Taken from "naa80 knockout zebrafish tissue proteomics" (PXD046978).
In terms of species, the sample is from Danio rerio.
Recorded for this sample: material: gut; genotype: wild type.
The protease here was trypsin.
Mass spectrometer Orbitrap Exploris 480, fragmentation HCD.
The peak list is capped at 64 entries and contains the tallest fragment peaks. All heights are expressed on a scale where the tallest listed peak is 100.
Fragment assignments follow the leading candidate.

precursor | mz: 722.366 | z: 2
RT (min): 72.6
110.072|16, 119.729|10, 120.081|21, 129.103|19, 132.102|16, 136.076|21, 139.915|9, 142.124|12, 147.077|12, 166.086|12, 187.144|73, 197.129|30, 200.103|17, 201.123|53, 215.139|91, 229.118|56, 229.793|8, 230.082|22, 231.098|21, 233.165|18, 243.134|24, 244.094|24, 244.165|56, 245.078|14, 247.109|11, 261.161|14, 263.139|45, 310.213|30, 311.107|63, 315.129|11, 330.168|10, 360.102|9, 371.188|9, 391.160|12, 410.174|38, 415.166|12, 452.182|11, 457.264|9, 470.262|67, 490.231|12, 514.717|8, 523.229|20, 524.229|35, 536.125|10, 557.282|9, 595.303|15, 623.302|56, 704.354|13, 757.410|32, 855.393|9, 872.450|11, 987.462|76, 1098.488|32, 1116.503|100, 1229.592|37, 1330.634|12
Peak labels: 1116.50 y10, 215.14 b2, 987.46 y9, 187.14 a2, 470.26 y4, 244.17 y2, 201.12 SL internal, 1229.59 y11, 1098.49 y10-H2O, 757.41 y7, 197.13 b2-H2O, 310.21 b3-H2O, 243.13 IE internal, 129.10 y1-H2O, 245.08 EN[Deamidated] internal, 1330.63 y12, 360.10 EN[Deamidated]D internal, 457.26 b4
Candidates:
  ITIEN[Deamidated]DSSLPEPK: secure, 98%
Mods: deamidation on N5; Molecular formula: C62H102N14O25; Bond coverage: 7 of 12; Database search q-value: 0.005; Taxon: Danio rerio; Residues the ladder does not order: N5-D6, S7-L9, P10-E11, P12-K13